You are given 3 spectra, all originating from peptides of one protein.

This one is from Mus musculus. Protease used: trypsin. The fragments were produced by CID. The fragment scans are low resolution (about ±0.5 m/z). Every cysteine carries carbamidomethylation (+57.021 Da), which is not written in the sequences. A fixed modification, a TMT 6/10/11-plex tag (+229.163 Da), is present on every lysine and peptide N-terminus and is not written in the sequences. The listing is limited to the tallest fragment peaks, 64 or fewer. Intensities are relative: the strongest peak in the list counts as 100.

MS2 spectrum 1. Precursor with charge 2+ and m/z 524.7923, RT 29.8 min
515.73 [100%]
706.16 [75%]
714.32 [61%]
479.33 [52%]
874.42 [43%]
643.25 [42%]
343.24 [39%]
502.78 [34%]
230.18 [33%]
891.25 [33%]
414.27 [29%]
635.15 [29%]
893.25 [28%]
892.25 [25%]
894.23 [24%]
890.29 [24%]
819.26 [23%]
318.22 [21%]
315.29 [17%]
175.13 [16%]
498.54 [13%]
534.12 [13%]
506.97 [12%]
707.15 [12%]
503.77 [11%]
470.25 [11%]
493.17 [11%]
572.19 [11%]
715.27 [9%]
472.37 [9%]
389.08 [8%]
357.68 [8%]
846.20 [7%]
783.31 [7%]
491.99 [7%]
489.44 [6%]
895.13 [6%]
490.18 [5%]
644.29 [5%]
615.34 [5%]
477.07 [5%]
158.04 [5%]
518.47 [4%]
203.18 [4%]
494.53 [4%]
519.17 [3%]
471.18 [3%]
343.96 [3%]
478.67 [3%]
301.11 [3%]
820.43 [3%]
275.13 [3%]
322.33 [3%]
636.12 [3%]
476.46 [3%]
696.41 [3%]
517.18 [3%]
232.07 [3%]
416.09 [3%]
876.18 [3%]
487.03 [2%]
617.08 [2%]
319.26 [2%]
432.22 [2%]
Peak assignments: {"175.13": "y1+", "477.07": "y4+", "534.12": "y5+", "635.15": "y6+", "706.16": "y7+", "343.24": "b1+", "414.27": "b2+", "572.19": "b4+", "643.25": "b5+", "714.32": "b6+", "874.42": "b7+", "158.04": "y1-NH3+", "389.08": "y3-NH3+", "517.18": "y5-NH3+", "696.41": "b6-H2O+", "315.29": "a1+", "615.34": "a5+", "515.73": "prec-H2O++", "636.12": "y6+ isotope", "644.29": "b5+ isotope", "707.15": "y7+ isotope", "715.27": "b6+ isotope"}
Best hit: LATGAACR (0.99)

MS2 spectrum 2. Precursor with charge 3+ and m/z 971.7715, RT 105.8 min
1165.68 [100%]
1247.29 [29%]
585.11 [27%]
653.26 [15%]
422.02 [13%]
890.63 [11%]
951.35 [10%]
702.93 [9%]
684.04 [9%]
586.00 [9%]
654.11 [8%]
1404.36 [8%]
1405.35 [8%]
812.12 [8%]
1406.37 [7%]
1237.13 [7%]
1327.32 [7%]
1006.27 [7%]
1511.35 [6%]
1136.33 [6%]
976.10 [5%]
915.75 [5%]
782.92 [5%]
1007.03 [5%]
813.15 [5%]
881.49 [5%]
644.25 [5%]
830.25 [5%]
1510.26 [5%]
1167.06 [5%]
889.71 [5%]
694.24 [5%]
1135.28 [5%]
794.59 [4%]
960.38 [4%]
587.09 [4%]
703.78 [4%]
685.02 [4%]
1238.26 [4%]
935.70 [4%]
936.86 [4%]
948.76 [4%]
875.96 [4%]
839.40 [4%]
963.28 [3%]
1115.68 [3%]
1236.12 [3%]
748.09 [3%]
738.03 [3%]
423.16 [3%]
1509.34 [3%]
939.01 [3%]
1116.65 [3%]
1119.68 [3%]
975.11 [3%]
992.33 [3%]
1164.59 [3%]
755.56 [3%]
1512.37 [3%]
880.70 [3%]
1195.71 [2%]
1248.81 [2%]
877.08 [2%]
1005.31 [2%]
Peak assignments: {"422.02": "y3+", "585.11": "y4+", "684.04": "y5+", "812.12": "y6+", "975.11": "y7+", "1135.28": "y8+", "1509.34": "y11+", "748.09": "b5+", "1005.31": "b7+", "653.26": "b9++", "1404.36": "b10+", "702.93": "b10++", "423.16": "y3+ isotope", "586.00": "y4+ isotope", "685.02": "y5+ isotope", "813.15": "y6+ isotope", "1405.35": "b10+ isotope"}
Best hit: TCGTVQENWVCLTCYQVYCSR (0.99)

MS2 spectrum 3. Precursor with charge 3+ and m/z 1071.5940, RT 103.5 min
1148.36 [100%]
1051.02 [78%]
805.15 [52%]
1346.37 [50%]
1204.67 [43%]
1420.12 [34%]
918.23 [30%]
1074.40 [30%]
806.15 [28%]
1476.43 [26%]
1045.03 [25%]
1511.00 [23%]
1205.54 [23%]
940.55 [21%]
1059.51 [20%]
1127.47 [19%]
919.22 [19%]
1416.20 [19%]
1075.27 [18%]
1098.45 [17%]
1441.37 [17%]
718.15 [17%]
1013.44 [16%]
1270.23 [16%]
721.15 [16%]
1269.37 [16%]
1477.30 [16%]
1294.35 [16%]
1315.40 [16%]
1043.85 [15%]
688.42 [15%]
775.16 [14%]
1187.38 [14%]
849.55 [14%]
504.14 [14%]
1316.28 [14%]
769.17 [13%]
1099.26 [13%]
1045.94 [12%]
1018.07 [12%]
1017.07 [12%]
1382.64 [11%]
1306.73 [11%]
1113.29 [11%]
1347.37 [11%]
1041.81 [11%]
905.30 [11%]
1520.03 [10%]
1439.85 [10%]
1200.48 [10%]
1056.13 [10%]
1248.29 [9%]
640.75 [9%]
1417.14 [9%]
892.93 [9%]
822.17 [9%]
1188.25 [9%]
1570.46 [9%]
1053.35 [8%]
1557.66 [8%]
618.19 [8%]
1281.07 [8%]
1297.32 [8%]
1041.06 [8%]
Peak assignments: {"504.14": "y4+", "718.15": "y6+", "805.15": "y7+", "918.23": "y8+", "1074.40": "y10+", "1187.38": "y11+", "1315.40": "y12+", "822.17": "y15++", "1051.02": "y20++", "775.16": "b6+", "1113.29": "b9+", "1269.37": "b11+", "849.55": "b15++", "892.93": "b16++", "1098.45": "b20++", "1148.36": "b21++", "1204.67": "b22++", "1248.29": "b23++", "1420.12": "b26++", "1476.43": "b27++", "1297.32": "y12-H2O+", "1346.37": "b25-H2O++", "806.15": "y7+ isotope", "919.22": "y8+ isotope", "1075.27": "y10+ isotope", "1188.25": "y11+ isotope", "1316.28": "y12+ isotope"}
Best hit: QTTGASPLQGVTAQQSLQLGVLSTLELSR (0.99)

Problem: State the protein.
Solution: Protein deacetylase HDAC6 (Hdac6, Q9Z2V5).

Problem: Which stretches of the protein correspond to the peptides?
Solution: LATGAACR (580-587), QTTGASPLQGVTAQQSLQLGVLSTLELSR (970-998), TCGTVQENWVCLTCYQVYCSR (1069-1089).

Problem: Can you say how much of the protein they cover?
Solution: 5% of the sequence (58 out of 1149 residues).